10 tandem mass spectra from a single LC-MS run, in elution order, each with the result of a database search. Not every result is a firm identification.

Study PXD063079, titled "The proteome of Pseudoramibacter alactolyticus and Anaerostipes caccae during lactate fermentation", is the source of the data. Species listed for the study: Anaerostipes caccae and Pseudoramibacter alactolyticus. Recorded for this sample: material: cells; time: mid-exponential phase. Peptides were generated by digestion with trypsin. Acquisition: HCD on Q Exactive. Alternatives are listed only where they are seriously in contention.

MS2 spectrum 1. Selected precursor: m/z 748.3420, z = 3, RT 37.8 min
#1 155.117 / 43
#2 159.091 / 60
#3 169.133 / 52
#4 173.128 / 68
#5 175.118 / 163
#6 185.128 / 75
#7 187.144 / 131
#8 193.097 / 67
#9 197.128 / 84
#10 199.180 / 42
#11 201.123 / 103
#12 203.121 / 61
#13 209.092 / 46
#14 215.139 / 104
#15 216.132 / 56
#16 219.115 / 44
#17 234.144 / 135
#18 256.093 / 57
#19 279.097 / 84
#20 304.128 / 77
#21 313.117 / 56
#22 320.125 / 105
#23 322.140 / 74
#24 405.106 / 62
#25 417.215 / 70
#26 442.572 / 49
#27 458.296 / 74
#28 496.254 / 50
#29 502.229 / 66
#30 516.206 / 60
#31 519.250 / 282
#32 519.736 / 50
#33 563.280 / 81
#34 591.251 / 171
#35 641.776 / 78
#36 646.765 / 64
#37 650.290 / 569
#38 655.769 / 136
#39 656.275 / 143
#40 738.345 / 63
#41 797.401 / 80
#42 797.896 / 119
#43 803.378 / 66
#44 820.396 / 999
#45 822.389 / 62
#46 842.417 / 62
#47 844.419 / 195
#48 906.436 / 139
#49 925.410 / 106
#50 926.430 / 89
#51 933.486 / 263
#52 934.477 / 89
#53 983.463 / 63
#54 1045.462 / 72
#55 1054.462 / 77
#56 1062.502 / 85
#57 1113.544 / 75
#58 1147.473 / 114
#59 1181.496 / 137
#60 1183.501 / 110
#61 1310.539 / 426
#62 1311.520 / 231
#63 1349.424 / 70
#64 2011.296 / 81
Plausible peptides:
1. YN(deam)LTRQEC(cam)DEIAVMSQER - 0.98
PTMs: deamidation on N2 and carbamidomethylation on C8
Chemical formula: C91H147N27O35S2
Error: +2.1 ppm
Annotated peaks: {"175.12": "y1", "185.13": "internal IA", "187.14": "internal LT-CO", "197.13": "internal LT-H2O", "215.14": "internal LT", "279.10": "b2", "405.11": "internal EC(cam)D", "502.23": "y4-NH3", "519.25": "y4", "591.25": "b9²⁺", "646.77": "b10-H2O²⁺", "650.29": "y5", "655.77": "b10²⁺", "656.28": "b10²⁺ M+1", "803.38": "y7-NH3", "820.40": "y7", "906.44": "b7", "926.43": "y15²⁺", "933.49": "y8", "1181.50": "b9", "1310.54": "b10"}

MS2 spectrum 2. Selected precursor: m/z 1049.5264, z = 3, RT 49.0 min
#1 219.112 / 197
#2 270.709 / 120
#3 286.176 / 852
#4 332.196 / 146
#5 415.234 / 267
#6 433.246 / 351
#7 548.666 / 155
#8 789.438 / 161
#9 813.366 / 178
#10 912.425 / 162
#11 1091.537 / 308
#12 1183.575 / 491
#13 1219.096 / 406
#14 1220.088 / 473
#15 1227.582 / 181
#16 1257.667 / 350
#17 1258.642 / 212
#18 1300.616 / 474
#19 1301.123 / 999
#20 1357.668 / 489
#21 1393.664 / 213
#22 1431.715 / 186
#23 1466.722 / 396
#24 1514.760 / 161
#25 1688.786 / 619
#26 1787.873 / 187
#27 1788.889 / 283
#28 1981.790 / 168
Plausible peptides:
1. TIAFLYAGQGAQHVGMGADLYERYPAFAK as its M+1 isotope - 0.90
PTMs: none
Chemical formula: C145H213N37O40S
Annotated peaks: {"219.11": "internal AF", "286.18": "b3", "332.20": "internal IAF", "415.23": "b4-H2O", "433.25": "b4", "1183.58": "y22²⁺", "1219.10": "y23²⁺", "1257.67": "y10", "1300.62": "y24²⁺", "1301.12": "y24²⁺ M+1", "1514.76": "b15", "1688.79": "y15", "1787.87": "y16", "1788.89": "y16 M+1"}

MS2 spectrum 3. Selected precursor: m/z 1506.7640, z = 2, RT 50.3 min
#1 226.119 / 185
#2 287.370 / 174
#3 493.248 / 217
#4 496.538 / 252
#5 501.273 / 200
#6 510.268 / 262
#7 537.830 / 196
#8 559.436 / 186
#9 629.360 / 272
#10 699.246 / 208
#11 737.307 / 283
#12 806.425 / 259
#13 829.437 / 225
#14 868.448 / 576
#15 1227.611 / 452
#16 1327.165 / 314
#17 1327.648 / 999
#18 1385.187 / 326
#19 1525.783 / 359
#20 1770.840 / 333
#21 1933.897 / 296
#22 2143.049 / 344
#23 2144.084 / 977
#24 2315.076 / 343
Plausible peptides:
1. TKEPGALGNPLYEDVVTSFYAEKEQPK as its M+2 isotope - 0.60
Annotated peaks: {"226.12": "internal PGA", "510.27": "internal PGALGN", "629.36": "y5", "829.44": "y7", "868.45": "b9", "1327.65": "y11", "1525.78": "y13", "2143.05": "y18"}

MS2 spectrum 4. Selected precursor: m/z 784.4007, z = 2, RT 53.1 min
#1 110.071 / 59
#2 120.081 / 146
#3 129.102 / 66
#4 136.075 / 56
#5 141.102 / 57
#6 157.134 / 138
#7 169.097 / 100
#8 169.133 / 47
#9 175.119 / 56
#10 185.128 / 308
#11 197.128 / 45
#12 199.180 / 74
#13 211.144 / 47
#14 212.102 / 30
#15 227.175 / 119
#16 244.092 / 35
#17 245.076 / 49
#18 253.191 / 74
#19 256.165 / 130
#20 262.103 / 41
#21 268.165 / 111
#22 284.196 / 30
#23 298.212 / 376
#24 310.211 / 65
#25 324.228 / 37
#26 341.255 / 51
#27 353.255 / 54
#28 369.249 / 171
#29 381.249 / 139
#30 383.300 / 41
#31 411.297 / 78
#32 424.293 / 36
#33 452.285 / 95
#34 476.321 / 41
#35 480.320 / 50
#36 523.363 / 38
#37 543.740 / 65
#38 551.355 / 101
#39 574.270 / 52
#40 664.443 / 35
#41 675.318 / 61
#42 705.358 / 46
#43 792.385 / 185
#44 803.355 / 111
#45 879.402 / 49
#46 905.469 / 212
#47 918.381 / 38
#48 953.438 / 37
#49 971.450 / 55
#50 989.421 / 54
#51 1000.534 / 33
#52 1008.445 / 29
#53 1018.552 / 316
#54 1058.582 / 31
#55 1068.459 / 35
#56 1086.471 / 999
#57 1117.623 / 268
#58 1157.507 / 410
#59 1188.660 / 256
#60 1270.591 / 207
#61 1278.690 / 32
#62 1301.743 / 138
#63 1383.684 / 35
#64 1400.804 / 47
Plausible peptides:
1. ALLLAPADTVAFTQD and a sodium ion in place of a proton (+21.982 Da), position not fixed by the fragments - 0.90
Annotated peaks: {"120.08": "imm F", "141.10": "internal AP-CO", "157.13": "a2", "169.10": "internal AP", "185.13": "b2", "199.18": "internal LL-CO", "227.18": "internal LL", "244.09": "y2-H2O", "245.08": "y2-NH3", "262.10": "y2", "298.21": "b3", "383.30": "a4", "411.30": "b4", "918.38": "y8", "989.42": "y9", "1058.58": "b11", "1068.46": "y10-H2O", "1086.47": "y10", "1157.51": "y11", "1270.59": "y12", "1383.68": "y13"}

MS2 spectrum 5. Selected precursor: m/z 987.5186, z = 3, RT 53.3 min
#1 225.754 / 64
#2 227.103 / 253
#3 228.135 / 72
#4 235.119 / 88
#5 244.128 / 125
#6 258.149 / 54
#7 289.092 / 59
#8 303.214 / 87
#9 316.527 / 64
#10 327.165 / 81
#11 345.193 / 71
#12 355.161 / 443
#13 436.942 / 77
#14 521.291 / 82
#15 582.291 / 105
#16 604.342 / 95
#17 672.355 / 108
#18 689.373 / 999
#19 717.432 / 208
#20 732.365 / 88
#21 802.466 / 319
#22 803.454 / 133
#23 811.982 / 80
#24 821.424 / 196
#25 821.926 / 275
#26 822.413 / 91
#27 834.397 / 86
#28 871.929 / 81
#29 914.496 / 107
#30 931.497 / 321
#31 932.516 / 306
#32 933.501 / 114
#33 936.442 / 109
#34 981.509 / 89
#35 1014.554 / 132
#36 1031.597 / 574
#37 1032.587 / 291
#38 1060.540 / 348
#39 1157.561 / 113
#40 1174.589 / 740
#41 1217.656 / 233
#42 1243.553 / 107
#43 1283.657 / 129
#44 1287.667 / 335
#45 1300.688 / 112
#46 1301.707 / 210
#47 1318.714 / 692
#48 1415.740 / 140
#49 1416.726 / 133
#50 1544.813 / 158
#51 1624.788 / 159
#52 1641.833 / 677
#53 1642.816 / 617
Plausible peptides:
1. KGGTFLLNTVWTPEQINEELPASMKR as its M+1 isotope - 0.99
PTMs: none
Chemical formula: C132H211N35O40S
Annotated peaks: {"227.10": "internal PE", "228.14": "internal LN", "303.21": "y2", "327.17": "b4-NH3", "345.19": "y6²⁺", "355.16": "internal PEQ", "521.29": "y4", "582.29": "internal PEQIN", "604.34": "b6", "672.36": "y6-NH3", "689.37": "y6", "717.43": "b7", "802.47": "y7", "821.42": "y14²⁺", "821.93": "y14²⁺ M+1", "871.93": "y15²⁺", "914.50": "b9-H2O", "931.50": "y8", "932.52": "b9", "981.51": "p-NH3³⁺", "1014.55": "b10-NH3", "1031.60": "b10", "1060.54": "y9", "1157.56": "y10-NH3", "1174.59": "y10", "1217.66": "b11", "1287.67": "y11", "1300.69": "b12-H2O", "1301.71": "b12-NH3", "1318.71": "b12", "1415.74": "b13", "1544.81": "b14", "1624.79": "y14-NH3", "1641.83": "y14"}

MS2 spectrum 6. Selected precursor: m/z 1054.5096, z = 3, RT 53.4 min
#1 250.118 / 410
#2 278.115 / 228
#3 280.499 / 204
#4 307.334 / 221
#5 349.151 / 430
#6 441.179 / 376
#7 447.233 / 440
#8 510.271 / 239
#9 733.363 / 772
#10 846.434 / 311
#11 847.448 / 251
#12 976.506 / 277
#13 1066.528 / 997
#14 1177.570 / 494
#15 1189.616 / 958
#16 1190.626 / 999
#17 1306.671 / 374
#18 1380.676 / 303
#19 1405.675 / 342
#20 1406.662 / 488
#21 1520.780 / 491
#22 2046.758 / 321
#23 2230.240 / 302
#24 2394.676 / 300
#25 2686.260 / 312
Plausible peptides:
1. NSFGSTVSIGDKGVDVSEWQGYISQANWK as its M+2 isotope - 0.60
Annotated peaks: {"349.15": "b3", "447.23": "y3", "733.36": "y6", "846.43": "y7", "1066.53": "y9", "1177.57": "y10-NH3", "1380.68": "y11"}

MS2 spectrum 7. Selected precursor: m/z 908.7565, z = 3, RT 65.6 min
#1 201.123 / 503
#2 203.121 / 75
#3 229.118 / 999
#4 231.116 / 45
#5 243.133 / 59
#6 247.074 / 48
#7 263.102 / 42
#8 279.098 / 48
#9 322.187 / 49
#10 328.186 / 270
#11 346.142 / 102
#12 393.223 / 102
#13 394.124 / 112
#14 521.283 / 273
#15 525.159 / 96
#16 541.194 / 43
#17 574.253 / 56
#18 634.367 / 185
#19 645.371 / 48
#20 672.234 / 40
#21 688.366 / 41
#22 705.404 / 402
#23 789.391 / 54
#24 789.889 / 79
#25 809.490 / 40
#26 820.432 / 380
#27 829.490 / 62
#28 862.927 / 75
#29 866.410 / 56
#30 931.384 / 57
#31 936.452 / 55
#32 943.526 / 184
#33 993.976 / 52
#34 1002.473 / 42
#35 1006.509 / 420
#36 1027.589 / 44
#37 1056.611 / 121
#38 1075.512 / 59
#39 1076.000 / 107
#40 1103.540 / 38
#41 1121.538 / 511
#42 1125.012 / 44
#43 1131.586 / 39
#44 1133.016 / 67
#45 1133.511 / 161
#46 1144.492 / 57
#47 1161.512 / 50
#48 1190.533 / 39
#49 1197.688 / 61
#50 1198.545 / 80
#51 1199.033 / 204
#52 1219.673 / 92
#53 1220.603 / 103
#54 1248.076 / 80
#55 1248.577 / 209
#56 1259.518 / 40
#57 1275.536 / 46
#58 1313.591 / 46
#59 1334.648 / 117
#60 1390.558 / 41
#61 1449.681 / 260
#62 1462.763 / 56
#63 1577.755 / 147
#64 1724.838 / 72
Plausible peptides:
1. VEVMDYDFFKDNVDWDAIQAFR as its M+1 isotope - 0.99
PTMs: none
Chemical formula: C125H175N29O38S
Annotated peaks: {"201.12": "a2", "203.12": "internal VM-CO", "229.12": "b2", "231.12": "internal VM", "247.07": "internal MD", "263.10": "internal DF", "279.10": "internal DY", "322.19": "y2", "328.19": "b3", "346.14": "internal VMD", "393.22": "y3", "394.12": "internal DYD", "521.28": "y4", "541.19": "internal DYDF", "574.25": "b5", "634.37": "y5", "705.40": "y6", "789.39": "y13²⁺", "789.89": "y13²⁺ M+1", "820.43": "y7", "862.93": "y14²⁺", "936.45": "y15²⁺", "993.98": "y16²⁺", "1006.51": "y8", "1075.51": "y17²⁺", "1121.54": "y9", "1133.02": "y18²⁺", "1133.51": "y18²⁺ M+1", "1198.55": "y19²⁺", "1220.60": "y10", "1248.08": "y20²⁺", "1248.58": "y20²⁺ M+1", "1334.65": "y11", "1449.68": "y12", "1577.76": "y13", "1724.84": "y14"}

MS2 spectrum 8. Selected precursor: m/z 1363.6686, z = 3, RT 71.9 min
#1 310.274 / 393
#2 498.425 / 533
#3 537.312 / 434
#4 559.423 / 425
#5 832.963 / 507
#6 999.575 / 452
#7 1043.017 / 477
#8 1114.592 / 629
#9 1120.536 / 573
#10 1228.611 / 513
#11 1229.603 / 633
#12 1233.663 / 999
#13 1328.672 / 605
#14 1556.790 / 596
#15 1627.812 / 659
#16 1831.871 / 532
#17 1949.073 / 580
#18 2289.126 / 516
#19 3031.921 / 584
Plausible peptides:
1. VGLGHGNLGAMLLNEDTEC(cam)FAFLAGHESFAAAEGAIGIAR as its M+2 isotope - 0.50
Annotated peaks: {"999.58": "y11", "1233.66": "b13", "1556.79": "y16", "1627.81": "y17"}

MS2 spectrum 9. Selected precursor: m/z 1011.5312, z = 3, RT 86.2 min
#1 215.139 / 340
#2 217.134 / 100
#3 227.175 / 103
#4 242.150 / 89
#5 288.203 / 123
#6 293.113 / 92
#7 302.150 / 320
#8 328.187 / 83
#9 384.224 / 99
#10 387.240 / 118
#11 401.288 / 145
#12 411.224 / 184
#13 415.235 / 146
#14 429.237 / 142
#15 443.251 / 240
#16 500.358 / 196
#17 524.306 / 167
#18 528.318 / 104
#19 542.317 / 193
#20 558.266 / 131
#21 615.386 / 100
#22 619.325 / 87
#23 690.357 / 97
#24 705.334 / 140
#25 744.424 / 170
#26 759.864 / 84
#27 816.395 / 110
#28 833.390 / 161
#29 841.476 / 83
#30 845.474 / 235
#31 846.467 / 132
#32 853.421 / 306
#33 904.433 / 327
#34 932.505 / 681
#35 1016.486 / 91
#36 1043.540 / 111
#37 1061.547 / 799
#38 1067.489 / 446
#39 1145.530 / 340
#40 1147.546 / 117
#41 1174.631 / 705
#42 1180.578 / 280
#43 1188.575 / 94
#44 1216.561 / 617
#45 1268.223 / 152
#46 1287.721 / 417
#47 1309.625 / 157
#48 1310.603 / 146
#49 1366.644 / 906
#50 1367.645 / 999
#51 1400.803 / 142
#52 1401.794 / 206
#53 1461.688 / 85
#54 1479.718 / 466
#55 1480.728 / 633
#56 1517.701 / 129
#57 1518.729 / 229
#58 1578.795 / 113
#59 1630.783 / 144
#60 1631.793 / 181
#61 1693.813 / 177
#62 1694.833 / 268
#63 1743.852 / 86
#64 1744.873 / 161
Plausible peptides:
1. ADRYIAYYEAPFGLLLLESTEDVLLR as its M+2 isotope - 0.99
PTMs: none
Chemical formula: C141H216N32O42
Annotated peaks: {"288.20": "y2", "302.15": "internal PFG", "328.19": "internal DVL", "401.29": "y3", "415.24": "internal PFGL", "443.25": "internal LLES", "500.36": "y4", "528.32": "internal PFGLL", "615.39": "y5", "619.33": "b5", "690.36": "b6", "744.42": "y6", "845.47": "y7", "853.42": "b7", "932.51": "y8", "1016.49": "b8", "1043.54": "y9-H2O", "1061.55": "y9", "1145.53": "b9", "1174.63": "y10", "1188.58": "a10", "1216.56": "b10", "1287.72": "y11", "1400.80": "y12", "1517.70": "b13", "1630.78": "b14", "1631.79": "b14 M+1", "1743.85": "b15"}

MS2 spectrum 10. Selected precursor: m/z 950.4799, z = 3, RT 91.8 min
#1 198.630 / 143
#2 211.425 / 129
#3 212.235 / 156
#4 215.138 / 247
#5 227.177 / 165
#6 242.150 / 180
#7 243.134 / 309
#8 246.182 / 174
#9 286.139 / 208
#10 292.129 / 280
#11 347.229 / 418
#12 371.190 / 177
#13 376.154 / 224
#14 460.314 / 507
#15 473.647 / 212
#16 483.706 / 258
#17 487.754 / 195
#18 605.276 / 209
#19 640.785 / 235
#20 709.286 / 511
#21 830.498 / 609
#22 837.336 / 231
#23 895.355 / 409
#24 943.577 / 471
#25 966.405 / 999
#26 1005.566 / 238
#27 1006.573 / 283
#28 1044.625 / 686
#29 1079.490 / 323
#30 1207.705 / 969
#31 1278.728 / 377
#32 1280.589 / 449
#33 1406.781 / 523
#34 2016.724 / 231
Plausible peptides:
1. FGEMEVWALEAYGASYTLQEILTVK as its M+1 isotope - 0.90
PTMs: none
Chemical formula: C132H198N28O40S
Annotated peaks: {"246.18": "y2", "292.13": "internal AYG", "347.23": "y3", "371.19": "internal LQE", "460.31": "y4", "830.50": "y7", "943.58": "y8", "1044.63": "y9", "1207.71": "y10"}